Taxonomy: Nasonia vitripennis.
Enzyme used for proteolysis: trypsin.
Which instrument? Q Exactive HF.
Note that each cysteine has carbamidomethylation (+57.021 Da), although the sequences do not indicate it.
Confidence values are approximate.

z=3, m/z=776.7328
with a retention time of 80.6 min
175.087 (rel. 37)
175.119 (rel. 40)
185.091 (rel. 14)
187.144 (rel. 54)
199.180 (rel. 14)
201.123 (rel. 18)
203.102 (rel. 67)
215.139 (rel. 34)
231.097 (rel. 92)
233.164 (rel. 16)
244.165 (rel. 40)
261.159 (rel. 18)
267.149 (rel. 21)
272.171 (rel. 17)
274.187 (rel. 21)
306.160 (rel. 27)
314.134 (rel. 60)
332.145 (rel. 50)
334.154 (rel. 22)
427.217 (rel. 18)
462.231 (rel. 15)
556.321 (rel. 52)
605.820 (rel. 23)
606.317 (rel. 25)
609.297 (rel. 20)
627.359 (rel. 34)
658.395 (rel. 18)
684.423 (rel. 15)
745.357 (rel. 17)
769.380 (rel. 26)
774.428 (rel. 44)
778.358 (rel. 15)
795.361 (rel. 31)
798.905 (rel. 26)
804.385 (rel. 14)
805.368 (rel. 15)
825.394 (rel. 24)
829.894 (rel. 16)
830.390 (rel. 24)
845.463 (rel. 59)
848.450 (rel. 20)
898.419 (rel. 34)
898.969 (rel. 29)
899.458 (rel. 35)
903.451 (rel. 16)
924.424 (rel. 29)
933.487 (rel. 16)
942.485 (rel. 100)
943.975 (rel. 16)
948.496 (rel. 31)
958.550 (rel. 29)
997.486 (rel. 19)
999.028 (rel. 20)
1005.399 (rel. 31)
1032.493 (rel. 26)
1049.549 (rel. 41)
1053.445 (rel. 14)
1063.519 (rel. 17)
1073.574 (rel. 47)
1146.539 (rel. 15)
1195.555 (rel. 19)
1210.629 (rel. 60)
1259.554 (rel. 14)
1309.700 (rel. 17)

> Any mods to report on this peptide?
No, nothing to report.

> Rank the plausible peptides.
TETISTVTDAVHDIAFAPNLGR (99%)

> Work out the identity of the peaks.
ion	m/z
y1+	175.119
internal TI-CO	187.144
internal IS	201.123
a2+	203.102
internal TI	215.139
b2+	231.097
b3-H2O+	314.134
b3+	332.145
b4-H2O+	427.217
y5+	556.321
y11++	605.820
y11++ M+1	606.317
y6+	627.359
y7+	774.428
y15++	798.905
y8+	845.463
y16++	848.450
y17++	898.969
y18-H2O++	933.487
y18++	942.485
y9+	958.550
y19++	999.028
y20++	1049.549
y10+	1073.574
y11+	1210.629
y12+	1309.700

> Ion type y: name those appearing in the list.
y1, y5, y6, y7, y8, y9, y10, y11, y12, y15, y16, y17, y18, y19 and y20.

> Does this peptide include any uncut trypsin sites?
Missed cleavages: none.